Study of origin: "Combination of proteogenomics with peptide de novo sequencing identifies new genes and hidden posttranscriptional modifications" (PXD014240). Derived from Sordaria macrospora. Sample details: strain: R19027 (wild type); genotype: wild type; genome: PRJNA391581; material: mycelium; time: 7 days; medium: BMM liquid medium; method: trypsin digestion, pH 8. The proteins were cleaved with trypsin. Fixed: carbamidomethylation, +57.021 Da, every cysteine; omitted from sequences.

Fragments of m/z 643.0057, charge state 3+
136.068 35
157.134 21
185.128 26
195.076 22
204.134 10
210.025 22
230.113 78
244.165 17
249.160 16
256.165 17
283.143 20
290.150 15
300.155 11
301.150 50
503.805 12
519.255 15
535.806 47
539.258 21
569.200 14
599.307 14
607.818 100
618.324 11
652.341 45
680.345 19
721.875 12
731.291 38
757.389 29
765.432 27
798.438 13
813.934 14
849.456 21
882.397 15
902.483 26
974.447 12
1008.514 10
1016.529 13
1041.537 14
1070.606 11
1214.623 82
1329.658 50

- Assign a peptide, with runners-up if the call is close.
  TQAIALDPTNHILYSNR
Assignment confidence: confident

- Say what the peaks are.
  157.13 -> internal AI-28 | 185.13 -> internal AI | 230.11 -> b2 | 256.17 -> internal AIA | 283.14 -> b3-18 | 300.16 -> internal ALD | 301.15 -> b3 | 539.26 -> y4 | 599.31 -> y10-17(2+) | 607.82 -> y10(2+) | 652.34 -> y5 | 721.88 -> y12(2+) | 757.39 -> y13(2+) | 765.43 -> y6 | 813.93 -> y14(2+) | 849.46 -> y15(2+) | 902.48 -> y7 | 1016.53 -> y8 | 1214.62 -> y10 | 1329.66 -> y11

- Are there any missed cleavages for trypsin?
  There are none.

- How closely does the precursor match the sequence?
  Referenced to the computed m/z of 643.0059, the error is -0.3 ppm.